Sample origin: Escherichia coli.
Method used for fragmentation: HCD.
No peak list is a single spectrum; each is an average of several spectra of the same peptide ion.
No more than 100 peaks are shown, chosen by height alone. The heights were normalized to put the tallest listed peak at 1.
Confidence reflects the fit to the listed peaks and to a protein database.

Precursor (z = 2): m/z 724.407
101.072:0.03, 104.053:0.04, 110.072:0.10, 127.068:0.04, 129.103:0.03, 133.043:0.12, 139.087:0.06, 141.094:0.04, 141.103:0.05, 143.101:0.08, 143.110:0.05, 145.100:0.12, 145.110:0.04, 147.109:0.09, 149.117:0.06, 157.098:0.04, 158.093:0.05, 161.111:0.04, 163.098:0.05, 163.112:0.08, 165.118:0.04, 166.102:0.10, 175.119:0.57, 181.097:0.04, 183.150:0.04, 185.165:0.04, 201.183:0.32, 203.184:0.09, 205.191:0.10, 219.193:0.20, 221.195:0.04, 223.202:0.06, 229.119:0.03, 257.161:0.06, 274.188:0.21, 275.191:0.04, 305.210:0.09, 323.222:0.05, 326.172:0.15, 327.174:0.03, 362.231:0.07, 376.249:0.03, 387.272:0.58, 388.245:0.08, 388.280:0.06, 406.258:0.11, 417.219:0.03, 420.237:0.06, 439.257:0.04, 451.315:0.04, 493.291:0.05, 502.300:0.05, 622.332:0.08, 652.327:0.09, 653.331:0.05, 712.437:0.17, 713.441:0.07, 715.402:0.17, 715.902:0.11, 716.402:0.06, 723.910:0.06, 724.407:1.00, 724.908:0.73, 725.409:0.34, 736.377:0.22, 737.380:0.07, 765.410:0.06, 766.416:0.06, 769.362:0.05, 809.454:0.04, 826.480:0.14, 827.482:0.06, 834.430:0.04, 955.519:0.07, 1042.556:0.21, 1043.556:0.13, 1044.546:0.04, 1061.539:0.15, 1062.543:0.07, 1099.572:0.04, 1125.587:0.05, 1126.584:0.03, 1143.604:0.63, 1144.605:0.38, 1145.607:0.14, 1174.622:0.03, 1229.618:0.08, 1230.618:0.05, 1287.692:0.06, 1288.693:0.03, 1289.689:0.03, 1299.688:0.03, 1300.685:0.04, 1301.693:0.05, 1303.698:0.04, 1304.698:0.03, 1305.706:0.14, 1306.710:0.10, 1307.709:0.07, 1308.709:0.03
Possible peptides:
* (itraq8)-TSENPIDLVR (secure, 99%)
Modifications: an iTRAQ 8-plex tag on the N-terminus
Formula: C55[13C]7H106N17[15N]O21
Intensity explained: 55%
Stretches of unproven order: P5-I6
Peaks accounted for: 724.407 [precursor^2] | 724.908 [precursor^2 M+1] | 387.272 [y(3)] | 175.119 [y(1)] | 725.409 [precursor^2 M+2] | 736.377 [b(4)] | 1042.556 [y(9)] | 274.188 [y(2)] | 712.437 [y(6)] | 715.402 [precursor-H2O^2] | 326.172 [int. PID] | 1061.539 [b(7)] | 826.480 [y(7)] | 1043.556 [y(9) M+1] | 406.258 [b(1)] | 715.902 [precursor-H2O^2 M+1] | 305.210 [cleaved tag] | 622.332 [b(3)] | 1062.543 [b(7) M+1] | 713.441 [y(6) M+1] | 737.380 [b(4) M+1] | 955.519 [y(8)] | 388.280 [y(3) M+1] | 827.482 [y(7) M+1] | 257.161 [y(2)-NH3] | 716.402 [precursor-H2O^2 M+2] | 158.093 [y(1)-NH3] | 502.300 [y(4)] | 493.291 [b(2)] | 275.191 [y(2) M+1] | 809.454 [y(7)-NH3] | 439.257 [int. PIDL] | 1044.546 [y(9) M+2] | 1174.622 [b(8)] | 229.119 [int. ID] | 327.174 [int. PID M+1]